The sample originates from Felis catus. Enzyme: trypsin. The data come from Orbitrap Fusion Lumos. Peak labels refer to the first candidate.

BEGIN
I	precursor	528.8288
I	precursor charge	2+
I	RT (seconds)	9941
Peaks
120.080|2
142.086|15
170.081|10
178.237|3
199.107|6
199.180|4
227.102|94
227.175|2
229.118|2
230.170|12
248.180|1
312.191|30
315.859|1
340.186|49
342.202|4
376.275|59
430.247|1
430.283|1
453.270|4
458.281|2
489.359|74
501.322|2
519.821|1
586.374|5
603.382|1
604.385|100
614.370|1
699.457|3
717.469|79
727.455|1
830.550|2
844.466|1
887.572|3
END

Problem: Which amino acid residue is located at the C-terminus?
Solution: It is lysine (K).

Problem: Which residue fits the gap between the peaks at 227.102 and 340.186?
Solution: Observed difference: 113.084. Matching residue: leucine or isoleucine (L/I). Residue mass: 113.084.

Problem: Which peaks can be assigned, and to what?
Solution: {"376.275": "y1 +K[TMT6plex]", "489.359": "y2 +L", "717.469": "y4 +VE", "830.550": "y5 +L", "227.102": "b2 +[Acetyl]-SP", "340.186": "b3 +L", "699.457": "y4-H2O", "199.107": "a2", "312.191": "a3", "519.821": "prec-H2O^2+", "229.118": "internal VE", "342.202": "internal LVE", "230.170": "whole tag"}

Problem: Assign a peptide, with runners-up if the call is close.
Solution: [Acetyl]-SPLVELK[TMT6plex] (good, 95%)

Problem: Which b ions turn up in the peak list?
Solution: b2 and b3.